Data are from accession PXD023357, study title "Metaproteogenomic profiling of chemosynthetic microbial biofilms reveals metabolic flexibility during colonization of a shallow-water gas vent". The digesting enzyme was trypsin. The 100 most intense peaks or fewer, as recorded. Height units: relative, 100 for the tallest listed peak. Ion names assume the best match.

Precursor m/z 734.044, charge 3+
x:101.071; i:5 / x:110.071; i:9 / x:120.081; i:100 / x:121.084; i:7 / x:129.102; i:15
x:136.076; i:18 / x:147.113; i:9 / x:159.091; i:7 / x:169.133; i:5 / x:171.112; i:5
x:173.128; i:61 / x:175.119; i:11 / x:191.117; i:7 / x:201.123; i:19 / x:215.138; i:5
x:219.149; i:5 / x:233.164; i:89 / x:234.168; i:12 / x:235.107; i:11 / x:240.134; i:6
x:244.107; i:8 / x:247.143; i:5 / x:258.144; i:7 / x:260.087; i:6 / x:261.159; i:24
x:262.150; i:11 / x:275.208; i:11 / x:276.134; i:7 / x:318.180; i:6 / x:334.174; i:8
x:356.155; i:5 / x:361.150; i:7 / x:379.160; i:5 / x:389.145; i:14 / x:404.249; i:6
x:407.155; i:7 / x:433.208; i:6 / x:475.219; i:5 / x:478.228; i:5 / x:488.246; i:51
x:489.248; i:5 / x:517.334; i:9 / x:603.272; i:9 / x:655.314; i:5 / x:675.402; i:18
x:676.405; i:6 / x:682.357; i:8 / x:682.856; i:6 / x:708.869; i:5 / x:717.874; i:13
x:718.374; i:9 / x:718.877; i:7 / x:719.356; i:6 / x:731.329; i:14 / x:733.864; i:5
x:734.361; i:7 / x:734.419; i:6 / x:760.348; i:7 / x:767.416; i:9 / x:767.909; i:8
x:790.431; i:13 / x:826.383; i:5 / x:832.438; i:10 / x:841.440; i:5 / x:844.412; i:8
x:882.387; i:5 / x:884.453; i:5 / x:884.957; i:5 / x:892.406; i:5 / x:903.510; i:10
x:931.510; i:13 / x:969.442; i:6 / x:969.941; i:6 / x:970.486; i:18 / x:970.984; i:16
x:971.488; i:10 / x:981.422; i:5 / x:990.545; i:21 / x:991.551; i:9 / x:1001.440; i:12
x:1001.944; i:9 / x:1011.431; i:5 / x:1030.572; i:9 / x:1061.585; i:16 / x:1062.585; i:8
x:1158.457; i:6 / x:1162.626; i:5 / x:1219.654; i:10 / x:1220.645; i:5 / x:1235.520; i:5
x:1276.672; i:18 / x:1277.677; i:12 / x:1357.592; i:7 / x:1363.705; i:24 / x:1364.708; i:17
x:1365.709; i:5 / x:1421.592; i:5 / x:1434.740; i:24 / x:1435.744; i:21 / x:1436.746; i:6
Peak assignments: y1 +K (147.113), y2 +K (275.208), y3 +E (404.249), y4 +I (517.334), y6 +SA (675.402), y7 +D (790.431), y8 +L (903.510), y9 +S (990.545), y10 +A (1061.585), y11 +T (1162.626), y12 +G (1219.654), y13 +G (1276.672), y14 +S (1363.705), y14 2+ (682.357), y15 +A (1434.740), y15 2+ (717.874), y16 2+ +V (767.416), y18 2+ +SF (884.453), y20 2+ +GN[Deamidated] (970.486), b2 +FL (261.159), b3 +G (318.180), b4 +N[Deamidated] (433.208), y1-H2O (129.102), y15-H2O 2+ (708.869), y17-NH3 2+ (832.438), a2 (233.164), internal LG (171.112), internal SL-CO (173.128), internal SL (201.123), internal FV-CO (219.149), internal SF (235.107), internal EK-H2O (240.134), internal FV (247.143), internal EK (258.144), internal GN[Deamidated]S (260.087), internal SFV (334.174), internal GN[Deamidated]SF (407.155), imm. F (120.081), imm. F isotope (121.084), a2 isotope (234.168), y6 isotope (676.405), y14 2+ isotope (682.856), y15 2+ isotope (718.374), y15 2+ 2nd isotope (718.877), y18 2+ isotope (884.957), y20 2+ isotope (970.984), y20 2+ 2nd isotope (971.488), y9 isotope (991.551), y10 isotope (1062.585), y13 isotope (1277.677), y14 isotope (1364.708), y14 2nd isotope (1365.709), y15 isotope (1435.744), y15 2nd isotope (1436.746)
Best match: FLGN[Deamidated]SFVASGGTASLDSAIEKK - 99%
PTMs: deamidation on N4
Chemical formula: C97H154N24O34
Bond coverage: 18 of 21
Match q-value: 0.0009
Order not shown by the fragments: F1-L2, S5-F6, S17-A18